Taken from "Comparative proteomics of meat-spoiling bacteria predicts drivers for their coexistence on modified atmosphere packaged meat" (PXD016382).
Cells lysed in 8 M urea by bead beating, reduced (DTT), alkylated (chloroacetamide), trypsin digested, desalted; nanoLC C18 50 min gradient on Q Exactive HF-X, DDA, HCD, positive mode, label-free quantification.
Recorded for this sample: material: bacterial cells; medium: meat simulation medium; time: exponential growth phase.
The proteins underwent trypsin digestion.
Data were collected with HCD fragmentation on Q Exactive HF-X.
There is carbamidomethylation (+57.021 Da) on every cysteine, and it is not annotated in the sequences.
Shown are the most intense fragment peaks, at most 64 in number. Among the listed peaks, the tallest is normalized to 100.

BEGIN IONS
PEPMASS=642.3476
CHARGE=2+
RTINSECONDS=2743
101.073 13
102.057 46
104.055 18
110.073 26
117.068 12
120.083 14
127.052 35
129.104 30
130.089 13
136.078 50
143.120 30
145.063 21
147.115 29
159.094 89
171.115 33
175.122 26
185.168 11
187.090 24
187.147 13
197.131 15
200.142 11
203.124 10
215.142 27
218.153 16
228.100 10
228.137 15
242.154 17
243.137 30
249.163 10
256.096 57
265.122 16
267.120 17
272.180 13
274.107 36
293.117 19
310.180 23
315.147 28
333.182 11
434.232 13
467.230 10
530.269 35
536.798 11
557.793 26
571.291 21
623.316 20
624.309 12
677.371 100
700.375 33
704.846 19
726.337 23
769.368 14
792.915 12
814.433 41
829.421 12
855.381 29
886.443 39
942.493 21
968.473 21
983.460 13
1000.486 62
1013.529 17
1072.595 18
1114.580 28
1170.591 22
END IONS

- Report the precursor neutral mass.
  1282.681 Da, calculated as (m/z − 1.00728) × 2.

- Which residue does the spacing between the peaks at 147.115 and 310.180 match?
  With a residue mass of 163.063, tyrosine (Y) matches the gap of 163.065.

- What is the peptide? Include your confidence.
  LGINGEGIGYYK
Certainty: firm

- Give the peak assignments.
  y1 (147.115) | y2 (310.180) | y4 (530.269) | y6 (700.375) | y7 (829.421) | y8 (886.443) | y9 (1000.486) | y11 (1170.591) | b2 (171.115) | y1-H2O (129.104) | y1-NH3 (130.089) | y9-NH3 (983.460) | b7-NH3 (624.309) | a2 (143.120) | internal-GIG (228.137) | immonium E (102.057) | immonium Y (136.078)
Likely interfering peptide: GSELEYMTAQHPLYER, charge 3, m/z 641.98; its peaks: b2 (145.063) | y1 (175.122) | b3 (274.107) | y3 (467.230) | y5 (677.371) | y6 (814.433) | y7 (942.493) | y8 (1013.529) | y9 (1114.580)